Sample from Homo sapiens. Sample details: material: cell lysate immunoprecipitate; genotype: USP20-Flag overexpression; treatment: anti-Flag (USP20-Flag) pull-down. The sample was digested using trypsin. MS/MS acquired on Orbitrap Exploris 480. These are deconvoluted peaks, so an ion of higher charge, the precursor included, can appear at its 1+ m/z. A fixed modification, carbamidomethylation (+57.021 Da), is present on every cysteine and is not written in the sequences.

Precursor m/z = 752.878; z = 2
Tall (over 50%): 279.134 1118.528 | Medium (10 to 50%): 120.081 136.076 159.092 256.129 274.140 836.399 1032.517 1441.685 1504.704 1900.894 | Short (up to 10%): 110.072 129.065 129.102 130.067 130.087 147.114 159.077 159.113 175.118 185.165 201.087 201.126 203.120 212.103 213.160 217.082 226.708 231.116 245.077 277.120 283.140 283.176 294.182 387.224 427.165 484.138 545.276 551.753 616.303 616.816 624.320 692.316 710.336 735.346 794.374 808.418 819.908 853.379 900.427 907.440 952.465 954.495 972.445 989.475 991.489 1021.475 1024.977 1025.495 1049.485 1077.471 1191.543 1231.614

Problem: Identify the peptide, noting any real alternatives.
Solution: SSVLPNAPDMAQFK
Assignment confidence: 99%
Other contenders: none found

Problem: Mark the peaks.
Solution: y10 = 1118.528 | b3-H2O = 256.129 | b3 = 274.140 | y7 = 836.399 | immonium F = 120.081 | y8 = 907.440 | y9 = 1021.475 | internal PNA = 283.140 | y1-H2O = 129.102 | b4 = 387.224 | y1 = 147.114 | y11 = 1231.614 | y2 = 294.182 | y1-NH3 = 130.087 | y11²⁺ = 616.303 | y5 = 624.320

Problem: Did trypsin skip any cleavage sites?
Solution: Count: 0.

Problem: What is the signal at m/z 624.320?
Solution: m/z 624.320 is labelled y5, which refers to the last 5 residues (MAQFK), charge 1+.